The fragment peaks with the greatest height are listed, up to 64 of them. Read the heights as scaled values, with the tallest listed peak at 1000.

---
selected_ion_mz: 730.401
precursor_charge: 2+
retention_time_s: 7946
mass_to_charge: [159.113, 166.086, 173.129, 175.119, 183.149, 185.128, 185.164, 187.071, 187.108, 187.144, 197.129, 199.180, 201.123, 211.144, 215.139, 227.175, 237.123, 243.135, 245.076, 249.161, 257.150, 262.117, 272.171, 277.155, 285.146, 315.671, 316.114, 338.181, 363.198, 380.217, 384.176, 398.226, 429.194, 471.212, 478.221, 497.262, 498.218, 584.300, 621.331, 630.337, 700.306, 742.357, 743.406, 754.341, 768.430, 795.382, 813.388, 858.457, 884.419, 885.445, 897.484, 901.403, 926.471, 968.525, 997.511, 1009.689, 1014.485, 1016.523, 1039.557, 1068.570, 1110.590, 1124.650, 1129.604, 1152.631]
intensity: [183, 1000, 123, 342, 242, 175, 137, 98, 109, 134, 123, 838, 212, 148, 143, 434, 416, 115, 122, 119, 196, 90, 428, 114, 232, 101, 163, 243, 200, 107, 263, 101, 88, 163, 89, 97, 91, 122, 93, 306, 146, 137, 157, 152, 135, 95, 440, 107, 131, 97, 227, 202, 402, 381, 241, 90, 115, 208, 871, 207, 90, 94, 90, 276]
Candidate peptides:
1) LILSGFHEAALAAF 0.99
Chemical formula: C70H106N16O18 | Theoretical neutral mass: 1458.7871 Da | Matched intensity: 34% | Cleavages seen: 8 of 13 | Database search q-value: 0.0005 | Protein: Ferredoxin--NADP reductase 2 (Rmet_2452, Q1LKJ7) | Location: 319-332 | Species: Cupriavidus metallidurans | Cleavage: one end was not made by the enzyme
Explained peaks: 166.086 is y1, 1039.557 is b10, 199.180 is a2, 227.175 is b2, 237.123 is y2, 968.525 is b9, 1152.631 is b11, 897.484 is b8, 768.430 is b7, 1124.650 is a11

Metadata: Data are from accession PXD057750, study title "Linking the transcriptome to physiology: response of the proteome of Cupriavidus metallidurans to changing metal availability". Taxonomy: Cupriavidus metallidurans CH34. Conditions of this sample: medium: Tris-buffered mineral salt medium with sodium gluconate. Digest: trypsin. The instrument was Orbitrap Exploris 480, and the fragmentation method was HCD.